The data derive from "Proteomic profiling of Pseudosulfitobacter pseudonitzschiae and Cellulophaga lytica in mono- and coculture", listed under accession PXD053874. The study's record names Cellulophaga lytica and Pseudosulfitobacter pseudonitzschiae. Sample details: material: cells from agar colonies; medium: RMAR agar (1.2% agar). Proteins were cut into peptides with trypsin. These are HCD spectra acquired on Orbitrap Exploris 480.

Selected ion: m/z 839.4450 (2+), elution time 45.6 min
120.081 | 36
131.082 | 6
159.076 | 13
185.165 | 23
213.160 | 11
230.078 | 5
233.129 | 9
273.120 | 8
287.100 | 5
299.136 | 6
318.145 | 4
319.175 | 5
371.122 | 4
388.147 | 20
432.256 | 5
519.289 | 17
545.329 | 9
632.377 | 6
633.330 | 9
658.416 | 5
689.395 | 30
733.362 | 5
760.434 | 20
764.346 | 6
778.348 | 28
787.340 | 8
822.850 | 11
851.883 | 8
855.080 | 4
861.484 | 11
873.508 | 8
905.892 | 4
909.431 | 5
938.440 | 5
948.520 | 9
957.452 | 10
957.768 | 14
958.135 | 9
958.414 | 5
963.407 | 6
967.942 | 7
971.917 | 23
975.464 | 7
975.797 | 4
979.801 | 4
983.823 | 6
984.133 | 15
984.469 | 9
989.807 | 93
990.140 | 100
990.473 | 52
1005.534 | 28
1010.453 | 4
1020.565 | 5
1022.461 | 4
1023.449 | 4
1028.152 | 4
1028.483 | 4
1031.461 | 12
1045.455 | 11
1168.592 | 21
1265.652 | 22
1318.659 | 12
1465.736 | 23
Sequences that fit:
1. VIFGN(-nh3)GSFSQIGDILK | 35%
2. anything else | 65%
Measured neutral mass: 1676.875 Da
Peak annotations: 545.329 [y5]; 658.416 [y6]; 873.508 [y8]; 1020.565 [y9]; 1318.659 [y13]; 1465.736 [y14]; 733.362 [y14(2+)]; 213.160 [b2]; 185.165 [a2]; 120.081 [imm F]